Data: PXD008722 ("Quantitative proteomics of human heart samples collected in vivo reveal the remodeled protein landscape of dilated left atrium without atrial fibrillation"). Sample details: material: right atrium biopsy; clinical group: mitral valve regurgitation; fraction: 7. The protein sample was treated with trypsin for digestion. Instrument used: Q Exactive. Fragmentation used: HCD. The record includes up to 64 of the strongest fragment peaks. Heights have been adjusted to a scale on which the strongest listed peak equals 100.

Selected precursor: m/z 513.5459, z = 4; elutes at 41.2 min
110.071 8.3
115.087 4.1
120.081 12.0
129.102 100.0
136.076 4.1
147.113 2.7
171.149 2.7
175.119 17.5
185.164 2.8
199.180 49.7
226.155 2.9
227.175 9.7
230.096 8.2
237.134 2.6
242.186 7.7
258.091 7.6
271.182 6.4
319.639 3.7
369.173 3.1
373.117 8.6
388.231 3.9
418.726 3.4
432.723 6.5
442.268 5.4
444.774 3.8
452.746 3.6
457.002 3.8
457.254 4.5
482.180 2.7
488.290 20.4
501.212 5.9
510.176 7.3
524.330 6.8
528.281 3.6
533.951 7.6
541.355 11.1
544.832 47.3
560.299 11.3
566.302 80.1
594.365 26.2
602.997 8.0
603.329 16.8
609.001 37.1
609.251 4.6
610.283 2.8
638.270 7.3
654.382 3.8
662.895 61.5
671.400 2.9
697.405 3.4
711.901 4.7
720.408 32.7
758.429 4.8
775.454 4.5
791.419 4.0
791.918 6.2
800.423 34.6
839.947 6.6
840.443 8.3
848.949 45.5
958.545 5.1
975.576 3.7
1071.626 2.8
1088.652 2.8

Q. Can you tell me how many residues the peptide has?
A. The peptide is 17 residues long.

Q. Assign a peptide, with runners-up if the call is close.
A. IIKPC[Carbamidomethyl]N[Deamidated]HVLSLSFPIRR (confident)

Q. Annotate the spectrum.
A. 110.07 [immonium H], 120.08 [immonium F], 175.12 [y1], 199.18 [a2], 226.16 [internal KP], 227.18 [b2], 230.10 [internal PC[Carbamidomethyl]-CO], 237.13 [internal HV], 242.19 [internal IK], 258.09 [internal PC[Carbamidomethyl]], 271.18 [y4²⁺], 373.12 [internal PC[Carbamidomethyl]N[Deamidated]], 388.23 [y6²⁺], 432.72 [b7²⁺], 442.27 [y11³⁺], 444.77 [y7²⁺], 457.00 [y15⁴⁺], 457.25 [y15⁴⁺ 13C], 488.29 [y8²⁺], 501.21 [internal KPC[Carbamidomethyl]N[Deamidated]], 510.18 [internal PC[Carbamidomethyl]N[Deamidated]H], 524.33 [y4-NH3], 533.95 [y13³⁺], 541.36 [y4], 544.83 [y9²⁺], 566.30 [y14³⁺], 594.37 [y10²⁺], 609.00 [y15³⁺], 654.38 [y11-NH3²⁺], 662.90 [y11²⁺], 671.40 [y5-NH3], 711.90 [y12-NH3²⁺], 720.41 [y12²⁺], 758.43 [y6-NH3], 775.45 [y6], 791.42 [y13-H2O²⁺], 791.92 [y13-NH3²⁺], 800.42 [y13²⁺], 839.95 [y14-H2O²⁺], 840.44 [y14-NH3²⁺], 848.95 [y14²⁺], 958.55 [y8-NH3], 975.58 [y8], 1071.63 [y9-NH3], 1088.65 [y9]